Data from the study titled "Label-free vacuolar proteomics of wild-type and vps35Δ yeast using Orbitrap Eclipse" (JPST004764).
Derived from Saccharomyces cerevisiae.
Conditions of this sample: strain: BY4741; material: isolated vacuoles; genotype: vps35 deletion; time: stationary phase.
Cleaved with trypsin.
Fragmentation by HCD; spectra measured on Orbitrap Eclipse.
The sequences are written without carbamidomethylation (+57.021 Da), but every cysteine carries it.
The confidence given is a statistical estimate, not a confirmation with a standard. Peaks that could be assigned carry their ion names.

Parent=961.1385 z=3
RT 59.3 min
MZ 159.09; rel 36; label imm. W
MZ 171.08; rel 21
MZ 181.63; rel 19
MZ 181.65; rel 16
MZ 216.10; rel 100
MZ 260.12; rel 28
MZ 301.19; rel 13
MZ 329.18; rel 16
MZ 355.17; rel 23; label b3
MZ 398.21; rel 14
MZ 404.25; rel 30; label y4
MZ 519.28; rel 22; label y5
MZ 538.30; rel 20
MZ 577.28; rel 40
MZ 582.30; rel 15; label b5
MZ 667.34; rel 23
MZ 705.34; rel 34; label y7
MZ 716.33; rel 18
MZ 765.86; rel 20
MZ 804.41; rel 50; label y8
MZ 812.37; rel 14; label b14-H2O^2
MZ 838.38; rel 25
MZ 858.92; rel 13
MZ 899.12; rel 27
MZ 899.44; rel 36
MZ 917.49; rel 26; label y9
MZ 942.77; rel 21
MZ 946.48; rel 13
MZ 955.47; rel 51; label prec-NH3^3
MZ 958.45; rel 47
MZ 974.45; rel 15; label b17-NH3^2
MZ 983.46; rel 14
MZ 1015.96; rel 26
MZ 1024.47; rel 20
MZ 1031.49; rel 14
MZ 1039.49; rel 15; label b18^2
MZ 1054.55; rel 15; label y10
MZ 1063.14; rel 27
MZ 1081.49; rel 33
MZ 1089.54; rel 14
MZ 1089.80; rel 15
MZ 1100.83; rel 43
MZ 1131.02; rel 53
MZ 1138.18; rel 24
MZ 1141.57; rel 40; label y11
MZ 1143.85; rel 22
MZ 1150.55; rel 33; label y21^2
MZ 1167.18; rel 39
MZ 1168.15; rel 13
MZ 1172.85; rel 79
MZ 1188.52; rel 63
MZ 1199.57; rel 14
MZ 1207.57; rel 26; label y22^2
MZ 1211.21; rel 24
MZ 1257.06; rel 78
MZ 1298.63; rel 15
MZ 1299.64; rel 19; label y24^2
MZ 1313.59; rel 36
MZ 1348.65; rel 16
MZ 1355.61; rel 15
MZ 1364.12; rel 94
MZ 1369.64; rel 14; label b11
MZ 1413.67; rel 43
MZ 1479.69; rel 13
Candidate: WPAINPFHWGYNGTVSHIVGEN[+0.9840]GSIK (prob. 0.90)
PTMs: deamidation on N22 | Molecular formula: C134H189N35O37 | Calculated monoisotopic mass: 2880.3984 Da | Precursor mass error: -1.6 ppm | Precursor neutral mass: 2880.394 Da | Residues the ladder does not order: W1-P2, P6-Y11, N12-V15, G20-E21, G23-K26